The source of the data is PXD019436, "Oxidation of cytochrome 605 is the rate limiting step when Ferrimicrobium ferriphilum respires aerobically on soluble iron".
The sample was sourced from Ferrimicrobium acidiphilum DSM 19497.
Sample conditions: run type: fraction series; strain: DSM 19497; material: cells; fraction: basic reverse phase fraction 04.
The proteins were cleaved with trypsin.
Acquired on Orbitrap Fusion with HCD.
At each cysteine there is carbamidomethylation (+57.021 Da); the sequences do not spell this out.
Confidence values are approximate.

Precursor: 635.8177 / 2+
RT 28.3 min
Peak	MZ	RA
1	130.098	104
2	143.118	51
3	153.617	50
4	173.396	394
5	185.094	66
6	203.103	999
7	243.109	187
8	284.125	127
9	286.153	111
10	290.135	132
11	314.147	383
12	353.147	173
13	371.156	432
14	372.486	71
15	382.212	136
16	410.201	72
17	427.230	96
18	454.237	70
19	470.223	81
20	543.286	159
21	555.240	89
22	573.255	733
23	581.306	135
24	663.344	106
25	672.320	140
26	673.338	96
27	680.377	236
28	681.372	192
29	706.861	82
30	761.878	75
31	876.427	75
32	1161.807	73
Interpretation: GANAIATVPDASPS
Est. probability: 0.99
PTMs: none; Chemical formula: C53H87N15O21; Explained intensity: 66%; Bonds covered: 7 of 13; Protein match: Periplasmic binding protein domain-containing protein (FEAC_28220, A0A0D8FQN3); Location: 127-140; Taxon: Ferrimicrobium acidiphilum; Precursor neutral mass: 1269.621 Da; Order taken from the database: G1-N3, A6-T7, P9-A11, P13-S14
What each peak is: y2 (203.103) | y3 (290.135) | y6 (573.255) | y7 (672.320) | b3 (243.109) | b4 (314.147) | b5 (427.230) | y2-H2O (185.094) | y6-H2O (555.240) | b5-NH3 (410.201) | b7-H2O (581.306) | b8-H2O (680.377) | a4 (286.153) | internal PDA (284.125) | internal PDAS (371.156)